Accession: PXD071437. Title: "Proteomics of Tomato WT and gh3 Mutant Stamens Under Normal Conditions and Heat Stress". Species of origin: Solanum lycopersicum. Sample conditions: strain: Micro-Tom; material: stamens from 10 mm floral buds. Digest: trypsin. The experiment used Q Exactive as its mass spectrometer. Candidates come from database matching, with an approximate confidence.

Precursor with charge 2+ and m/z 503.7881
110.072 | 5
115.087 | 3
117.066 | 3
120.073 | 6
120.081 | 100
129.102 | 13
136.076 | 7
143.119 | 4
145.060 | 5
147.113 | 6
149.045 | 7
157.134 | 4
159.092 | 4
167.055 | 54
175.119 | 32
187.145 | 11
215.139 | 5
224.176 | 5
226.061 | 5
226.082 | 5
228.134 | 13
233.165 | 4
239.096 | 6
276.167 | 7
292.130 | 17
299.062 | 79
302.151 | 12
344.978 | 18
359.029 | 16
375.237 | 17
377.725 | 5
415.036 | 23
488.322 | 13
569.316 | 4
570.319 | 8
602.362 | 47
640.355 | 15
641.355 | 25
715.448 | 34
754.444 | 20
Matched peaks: a2 = 117.066; immonium F = 120.081; b2 = 145.060; y1 = 175.119; internal LN = 228.134; y2 = 276.167; b3 = 292.130; y3 = 375.237; y4 = 488.322; y5 = 602.362; y6 = 715.448
Interpretation: SGFLNLVTR, 0.99
Elemental formula: C45H75N13O13 | Calculated monoisotopic mass: 1005.5607 Da | Matched intensity: 43% | Bonds covered: 7 of 8 | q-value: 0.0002 | Observed mass: 1005.562 Da | Order not shown by the fragments: S1-G2